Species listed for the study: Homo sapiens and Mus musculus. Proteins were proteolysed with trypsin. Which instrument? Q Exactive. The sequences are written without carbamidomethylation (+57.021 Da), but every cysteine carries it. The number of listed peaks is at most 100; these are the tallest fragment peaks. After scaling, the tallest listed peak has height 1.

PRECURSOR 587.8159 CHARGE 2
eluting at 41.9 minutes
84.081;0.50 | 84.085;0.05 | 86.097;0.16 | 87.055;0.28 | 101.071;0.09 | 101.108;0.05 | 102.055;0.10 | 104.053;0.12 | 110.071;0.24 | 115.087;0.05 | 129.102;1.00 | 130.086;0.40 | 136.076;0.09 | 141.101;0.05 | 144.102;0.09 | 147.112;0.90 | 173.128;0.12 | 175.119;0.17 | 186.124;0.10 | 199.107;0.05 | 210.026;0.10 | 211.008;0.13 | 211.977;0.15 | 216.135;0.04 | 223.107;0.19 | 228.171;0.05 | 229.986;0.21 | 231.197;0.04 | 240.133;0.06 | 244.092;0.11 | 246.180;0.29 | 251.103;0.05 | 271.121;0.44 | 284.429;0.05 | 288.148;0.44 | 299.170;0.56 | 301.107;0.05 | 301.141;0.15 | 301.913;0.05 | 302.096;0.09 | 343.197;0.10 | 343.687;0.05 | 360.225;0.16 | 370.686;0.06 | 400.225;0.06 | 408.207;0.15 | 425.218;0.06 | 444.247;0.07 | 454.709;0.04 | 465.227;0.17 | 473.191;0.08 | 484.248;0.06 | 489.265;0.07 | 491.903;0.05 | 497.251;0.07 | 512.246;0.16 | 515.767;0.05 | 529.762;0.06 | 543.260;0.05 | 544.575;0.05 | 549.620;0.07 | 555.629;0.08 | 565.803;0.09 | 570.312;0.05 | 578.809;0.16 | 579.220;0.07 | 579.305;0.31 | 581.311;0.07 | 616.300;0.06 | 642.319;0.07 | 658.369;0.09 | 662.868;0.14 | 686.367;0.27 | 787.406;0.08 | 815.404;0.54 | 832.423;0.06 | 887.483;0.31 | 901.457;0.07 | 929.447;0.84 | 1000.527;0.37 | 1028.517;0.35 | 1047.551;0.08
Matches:
- MRPTTVENVK | 0.98
Mods: none
Molecular formula: C49H87N15O16S
Mass error: -0.3 ppm
Cleavages seen: 5 of 9
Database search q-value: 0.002
Neutral mass: 1173.617 Da
Order not fixed by the main ion series: M1-R2, P3-V6
Peak assignments:
- 147.112: y1
- 246.180: y2
- 360.225: y3
- 489.265: y4
- 887.483: y8
- 444.247: y8 2+
- 288.148: b2
- 686.367: b6
- 343.687: b6 2+
- 815.404: b7
- 408.207: b7 2+
- 929.447: b8
- 465.227: b8 2+
- 1028.517: b9
- 129.102: y1-H2O
- 130.086: y1-NH3
- 228.171: y2-H2O
- 343.197: y3-NH3
- 271.121: b2-NH3
- 658.369: a6
- 787.406: a7
- 901.457: a8
- 1000.527: a9
- 578.809: prec-H2O 2+
- 579.305: prec-NH3 2+
- 199.107: internal-PT
- 244.092: internal-EN
- 84.081: immonium K-NH3
- 87.055: immonium N
- 101.108: immonium K
- 102.055: immonium E
- 104.053: immonium M